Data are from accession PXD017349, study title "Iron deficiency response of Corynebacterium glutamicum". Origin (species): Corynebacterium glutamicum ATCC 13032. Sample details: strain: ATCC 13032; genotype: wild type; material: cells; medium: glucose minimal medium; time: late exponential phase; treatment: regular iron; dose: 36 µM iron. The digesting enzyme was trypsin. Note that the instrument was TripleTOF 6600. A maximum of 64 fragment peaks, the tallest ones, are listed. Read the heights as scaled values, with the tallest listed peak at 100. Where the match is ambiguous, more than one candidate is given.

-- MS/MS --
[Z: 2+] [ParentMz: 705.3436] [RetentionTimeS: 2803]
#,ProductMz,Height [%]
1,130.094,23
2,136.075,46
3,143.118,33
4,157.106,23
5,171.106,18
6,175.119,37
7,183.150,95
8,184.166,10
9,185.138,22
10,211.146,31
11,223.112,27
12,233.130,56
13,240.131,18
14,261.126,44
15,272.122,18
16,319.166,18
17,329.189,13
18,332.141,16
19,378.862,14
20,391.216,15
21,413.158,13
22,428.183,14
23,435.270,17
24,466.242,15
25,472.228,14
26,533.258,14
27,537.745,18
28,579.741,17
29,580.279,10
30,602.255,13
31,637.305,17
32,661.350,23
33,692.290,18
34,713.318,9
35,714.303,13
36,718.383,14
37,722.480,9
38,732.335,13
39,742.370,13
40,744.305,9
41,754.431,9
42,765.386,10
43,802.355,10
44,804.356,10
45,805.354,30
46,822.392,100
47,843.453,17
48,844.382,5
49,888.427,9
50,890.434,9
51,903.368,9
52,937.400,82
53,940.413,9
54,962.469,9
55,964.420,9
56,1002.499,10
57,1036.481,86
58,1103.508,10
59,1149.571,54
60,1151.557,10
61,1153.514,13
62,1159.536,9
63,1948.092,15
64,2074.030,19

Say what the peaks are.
[(175.119, "y1+ +R"), (319.166, "y3+ +GS"), (466.242, "y4+ +F"), (580.279, "y5+ +N"), (637.305, "y6+ +G"), (822.392, "y8+ +GQ"), (937.400, "y9+ +D"), (1036.481, "y10+ +V"), (1149.571, "y11+ +L"), (261.126, "b2+ +YP"), (805.354, "y8-NH3+"), (233.130, "a2+"), (183.150, "int(PL-CO)"), (211.146, "int(PL)"), (272.122, "int(VDG)"), (136.075, "imm Y")]

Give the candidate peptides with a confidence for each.
YPLVDGQGNFGSR
Certainty: firm, 99%

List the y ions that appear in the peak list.
y1, y3, y4, y5, y6, y8, y9, y10 and y11.